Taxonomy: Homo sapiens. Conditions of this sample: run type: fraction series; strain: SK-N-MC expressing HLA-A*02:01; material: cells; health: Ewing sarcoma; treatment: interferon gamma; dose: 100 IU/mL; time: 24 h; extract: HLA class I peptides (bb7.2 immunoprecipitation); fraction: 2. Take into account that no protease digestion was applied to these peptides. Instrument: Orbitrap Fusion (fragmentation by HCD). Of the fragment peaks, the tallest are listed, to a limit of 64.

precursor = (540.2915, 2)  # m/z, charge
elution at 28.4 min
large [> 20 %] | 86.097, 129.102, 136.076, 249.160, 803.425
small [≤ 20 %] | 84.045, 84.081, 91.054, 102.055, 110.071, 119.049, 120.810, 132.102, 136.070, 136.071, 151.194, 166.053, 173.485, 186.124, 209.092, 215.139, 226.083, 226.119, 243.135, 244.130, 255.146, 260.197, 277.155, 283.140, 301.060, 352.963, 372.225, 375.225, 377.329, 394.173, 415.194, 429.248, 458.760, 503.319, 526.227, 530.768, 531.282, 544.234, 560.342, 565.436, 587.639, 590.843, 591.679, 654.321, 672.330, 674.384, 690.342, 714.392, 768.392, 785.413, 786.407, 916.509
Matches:
  YLENGKDKL [very strong, 99%]
Theoretical neutral mass: 1078.5659 Da
Backbone bonds with an ion: 8 of 8
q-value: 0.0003
Species: Homo sapiens
Ion assignments:
  84.05 E-H2O immonium
  84.08 K-NH3 immonium
  86.10 L/I immonium
  102.06 E immonium
  132.10 y1
  136.08 Y immonium
  186.12 int. GK
  215.14 int. LE-CO
  243.14 int. LE
  244.13 int. KD
  249.16 a2
  260.20 y2
  277.16 b2
  372.23 int. KDK
  375.23 y3
  415.19 int. NGKD
  429.25 int. GKDK
  458.76 y8++
  503.32 y4
  531.28 precursor-H2O++
  560.34 y5
  674.38 y6
  785.41 y7-H2O
  786.41 y7-NH3
  803.43 y7
  916.51 y8